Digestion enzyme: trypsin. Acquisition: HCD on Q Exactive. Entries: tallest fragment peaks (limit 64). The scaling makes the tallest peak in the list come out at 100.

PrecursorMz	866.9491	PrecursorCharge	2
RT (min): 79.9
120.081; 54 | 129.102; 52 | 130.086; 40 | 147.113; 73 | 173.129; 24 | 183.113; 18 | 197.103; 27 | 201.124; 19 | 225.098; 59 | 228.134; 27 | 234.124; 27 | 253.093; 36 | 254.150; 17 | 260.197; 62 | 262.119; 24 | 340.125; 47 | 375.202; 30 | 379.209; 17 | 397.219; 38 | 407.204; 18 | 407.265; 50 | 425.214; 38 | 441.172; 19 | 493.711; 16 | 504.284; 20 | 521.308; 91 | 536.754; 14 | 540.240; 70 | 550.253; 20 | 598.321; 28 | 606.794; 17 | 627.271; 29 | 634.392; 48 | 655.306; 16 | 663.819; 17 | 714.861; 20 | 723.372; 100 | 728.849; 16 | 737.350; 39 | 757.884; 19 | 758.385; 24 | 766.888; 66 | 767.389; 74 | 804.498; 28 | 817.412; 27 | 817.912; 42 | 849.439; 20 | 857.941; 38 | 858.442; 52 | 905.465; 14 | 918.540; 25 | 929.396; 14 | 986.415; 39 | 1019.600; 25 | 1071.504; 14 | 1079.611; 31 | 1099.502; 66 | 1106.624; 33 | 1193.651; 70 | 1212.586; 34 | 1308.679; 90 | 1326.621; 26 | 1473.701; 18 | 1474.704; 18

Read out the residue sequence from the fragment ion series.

The uncharged mass of the precursor at m/z 866.9491 (2+) is 1731.884 Da.

y ladder (C-terminus first), start = water + proton (19.018):
y1 147.113: +128.095 = K
y2 260.197: +113.084 = L/I
y3 407.265: +147.068 = F
y4 521.308: +114.043 = N
y5 634.392: +113.084 = L/I
y7 804.498: +170.106 = possibly A + V, or G + L/I (order not shown)
y8 918.540: +114.042 = N
y10 1106.624: +188.084 = possibly S + T (order not shown)
y11 1193.651: +87.027 = S
y12 1308.679: +115.028 = D
From the last y ion to the intact peptide (MH+): 424.21 = unidentified residues

b series read N-terminus first; origin at a proton (1.007):
b2 201.124: +200.117 = possibly L/I + S, or T + V (order not shown)
b4 425.214: +224.090 = possibly H + S (order not shown)
b5 540.240: +115.026 = D
b6 627.271: +87.031 = S
b? 929.396: +302.125 = unidentified residues
b? 986.415: +57.019 = G
b? 1099.502: +113.087 = L/I
b? 1212.586: +113.084 = L/I
b? 1326.621: +114.035 = N
b? 1473.701: +147.080 = F
Remainder from the last b ion to MH+ minus water: 241.18 = possibly K + L/I (order not shown)

The steps fix <gap 200.117><gap 224.090>DS<gap 188.084>NGLLNFLK, where a mass stands for residues that they leave open. L = Leu or Ile.

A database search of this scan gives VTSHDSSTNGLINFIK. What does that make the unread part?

- VT: calculated 200.116, observed 200.117
- SH: calculated 224.091, observed 224.090
- ST: calculated 188.080, observed 188.084
Calculated mass 1731.879 Da; observed 1731.884 Da.

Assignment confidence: secure
Fragment assignments: 120.081 (imm(F)) | 129.102 (y1-H2O) | 130.086 (y1-NH3) | 147.113 (y1) | 173.129 (a2) | 183.113 (b2-H2O) | 197.103 (internal-SH-CO) | 201.124 (b2) | 225.098 (internal-SH) | 228.134 (internal-IN) | 234.124 (internal-NF-CO) | 253.093 (internal-HD) | 260.197 (y2) | 262.119 (internal-NF) | 340.125 (internal-SHD) | 375.202 (internal-INF) | 397.219 (a4) | 407.204 (b4-H2O) | 407.265 (y3) | 425.214 (b4) | 441.172 (internal-TSHD) | 493.711 (b10(2+)) | 504.284 (y4-NH3) | 521.308 (y4) | 540.240 (b5) | 550.253 (b11(2+)) | 606.794 (b12(2+)) | 627.271 (b6) | 634.392 (y5) | 655.306 (b13-NH3(2+)) | 663.819 (b13(2+)) | 714.861 (y13-NH3(2+)) | 723.372 (y13(2+)) | 737.350 (b14(2+)) | 757.884 (y14-H2O(2+)) | 758.385 (y14-H2O(2+) M+1) | 766.888 (y14(2+)) | 767.389 (y14(2+) M+1) | 804.498 (y7) | 817.412 (y15(2+)) | 817.912 (y15(2+) M+1) | 857.941 (precursor-H2O(2+)) | 858.442 (precursor-H2O(2+) M+1) | 918.540 (y8) | 929.396 (b9) | 986.415 (b10) | 1071.504 (a11) | 1099.502 (b11) | 1106.624 (y10) | 1193.651 (y11) | 1212.586 (b12) | 1308.679 (y12) | 1326.621 (b13) | 1473.701 (b14) | 1474.704 (b14 M+1)